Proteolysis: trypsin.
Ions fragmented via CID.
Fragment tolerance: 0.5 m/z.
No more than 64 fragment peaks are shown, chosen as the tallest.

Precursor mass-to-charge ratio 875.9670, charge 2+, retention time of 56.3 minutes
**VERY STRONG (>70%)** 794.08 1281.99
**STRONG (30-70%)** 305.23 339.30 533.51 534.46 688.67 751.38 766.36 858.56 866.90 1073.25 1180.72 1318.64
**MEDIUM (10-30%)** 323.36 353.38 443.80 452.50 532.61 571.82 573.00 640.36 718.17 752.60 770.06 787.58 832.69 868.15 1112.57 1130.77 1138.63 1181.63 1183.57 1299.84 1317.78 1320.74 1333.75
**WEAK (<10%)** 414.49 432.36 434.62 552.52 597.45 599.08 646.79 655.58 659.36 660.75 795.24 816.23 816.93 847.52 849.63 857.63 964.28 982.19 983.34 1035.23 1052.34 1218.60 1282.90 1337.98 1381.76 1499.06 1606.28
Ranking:
* LVGTVTSENVFAVEGTK	0.99
Modifications: none | Formula: C77H127N19O27 | Calculated mass: 1749.9149 Da | Explained intensity: 37% | Bond coverage: 8 of 16 | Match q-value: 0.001 | Measured neutral mass: 1749.919 Da
Interpreted peaks: {"305.23": "y3", "353.38": "b4-H2O", "434.62": "y4", "452.50": "b5-H2O", "533.51": "y5", "640.36": "b7-H2O", "751.38": "y7", "770.06": "y15++", "787.58": "b8", "866.90": "p-H2O++", "1130.77": "b11-NH3", "1180.72": "y11", "1181.63": "y11 isotope", "1218.60": "b12", "1281.99": "y12", "1282.90": "y12 isotope", "1299.84": "b13-H2O", "1317.78": "b13"}